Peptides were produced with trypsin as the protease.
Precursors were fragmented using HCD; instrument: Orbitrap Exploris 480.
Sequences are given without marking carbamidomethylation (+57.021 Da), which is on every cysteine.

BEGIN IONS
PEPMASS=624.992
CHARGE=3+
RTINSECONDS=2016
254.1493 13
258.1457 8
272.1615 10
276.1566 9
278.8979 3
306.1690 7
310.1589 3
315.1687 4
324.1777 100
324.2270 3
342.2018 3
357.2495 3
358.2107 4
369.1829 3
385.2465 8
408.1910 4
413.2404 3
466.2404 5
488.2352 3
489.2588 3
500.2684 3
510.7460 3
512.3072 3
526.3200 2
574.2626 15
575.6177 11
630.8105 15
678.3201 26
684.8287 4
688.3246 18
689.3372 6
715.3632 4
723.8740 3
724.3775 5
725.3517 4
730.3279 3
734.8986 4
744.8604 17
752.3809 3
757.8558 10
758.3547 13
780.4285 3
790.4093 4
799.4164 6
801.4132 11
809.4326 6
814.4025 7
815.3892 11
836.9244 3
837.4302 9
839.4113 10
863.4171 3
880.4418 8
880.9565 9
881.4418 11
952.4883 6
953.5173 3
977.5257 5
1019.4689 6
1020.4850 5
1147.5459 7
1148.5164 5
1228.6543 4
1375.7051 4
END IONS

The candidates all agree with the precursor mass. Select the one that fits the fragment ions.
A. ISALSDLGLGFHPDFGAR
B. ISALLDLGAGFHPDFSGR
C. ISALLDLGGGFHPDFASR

B fits best. The matched b and y ions number 7 for A, 15 for B and 10 for C.

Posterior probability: 0.99
Fragment ions: 254.1493 = b(3)-H2O, 272.1615 = b(3), 342.2018 = internal-LLD, 357.2495 = a(4), 385.2465 = b(4), 408.1910 = y(7) 2+, 413.2404 = internal-ALLD, 466.2404 = y(4), 574.2626 = y(11) 2+, 630.8105 = y(12) 2+, 678.3201 = y(6), 688.3246 = y(13) 2+, 744.8604 = y(14) 2+, 801.4132 = y(15) 2+, 815.3892 = y(7), 836.9244 = y(16) 2+, 880.4418 = y(17) 2+, 1019.4689 = y(9), 1147.5459 = y(11)
Further peaks fit a co-eluting peptide: FPLFGDLTEHLNPDEK, charge 3, m/z 624.64; its peaks: 276.1566 = y(2), 358.2107 = b(3), 488.2352 = y(4), 715.3632 = y(6), 790.4093 = b(7)